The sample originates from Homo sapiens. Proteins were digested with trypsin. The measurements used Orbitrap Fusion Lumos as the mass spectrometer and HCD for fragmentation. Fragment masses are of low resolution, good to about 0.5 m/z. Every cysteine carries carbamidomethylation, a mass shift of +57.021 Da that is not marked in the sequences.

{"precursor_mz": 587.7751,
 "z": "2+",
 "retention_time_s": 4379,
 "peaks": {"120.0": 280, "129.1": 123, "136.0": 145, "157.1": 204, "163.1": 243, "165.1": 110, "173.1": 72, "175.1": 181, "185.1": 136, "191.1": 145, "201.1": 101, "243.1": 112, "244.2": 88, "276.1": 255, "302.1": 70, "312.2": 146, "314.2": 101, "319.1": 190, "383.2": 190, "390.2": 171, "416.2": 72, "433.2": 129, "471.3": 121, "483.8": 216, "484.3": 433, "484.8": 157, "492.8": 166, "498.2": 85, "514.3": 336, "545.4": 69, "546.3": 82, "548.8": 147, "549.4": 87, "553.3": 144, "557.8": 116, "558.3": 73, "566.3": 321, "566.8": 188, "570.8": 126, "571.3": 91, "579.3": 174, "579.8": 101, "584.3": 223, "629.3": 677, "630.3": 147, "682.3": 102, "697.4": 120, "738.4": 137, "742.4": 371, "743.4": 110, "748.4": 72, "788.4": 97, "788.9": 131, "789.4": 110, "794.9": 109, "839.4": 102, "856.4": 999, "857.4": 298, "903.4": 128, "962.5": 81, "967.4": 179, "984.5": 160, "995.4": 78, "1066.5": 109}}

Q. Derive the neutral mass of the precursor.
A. Evaluating 2 × (m/z − 1.00728) gives 1173.536 Da.

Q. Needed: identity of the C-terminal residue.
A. Residue: arginine (R).

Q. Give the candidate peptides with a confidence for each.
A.
* [Carbamyl]-FQNLDMAHR	85%

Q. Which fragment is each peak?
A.
| m/z | ion |
|---|---|
| 856.4 | y7 |
| 629.3 | y5 |
| 742.4 | y6 |
| 514.3 | y4 |
| 857.4 | y7 isotope |
| 120.0 | immonium F |
| 163.1 | a1 |
| 157.1 | y1-H2O |
| 319.1 | b2 |
| 383.2 | y3 |
| 175.1 | y1 |
| 967.4 | y8-NH3 |
| 492.8 | y8 2+ |
| 984.5 | y8 |
| 630.3 | y5 isotope |
| 312.2 | y2 |
| 191.1 | b1 |
| 433.2 | b3 |
| 743.4 | y6 isotope |
| 839.4 | y7-NH3 |
| 546.3 | b4 |
| 416.2 | b3-NH3 |
| 302.1 | b2-NH3 |

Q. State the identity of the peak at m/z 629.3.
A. The signal at m/z 629.3 corresponds to y5, namely the last 5 residues (DMAHR), charge 1+.

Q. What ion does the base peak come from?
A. m/z: 856.4 | Ion: y7 | Description: the last 7 residues (NLDMAHR), charge 1+

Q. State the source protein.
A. Putative RNA-binding protein 15B (RBM15B, Q8NDT2), residues 384 to 392.

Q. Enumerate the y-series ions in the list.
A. y1, y2, y3, y4, y5, y6, y7 and y8.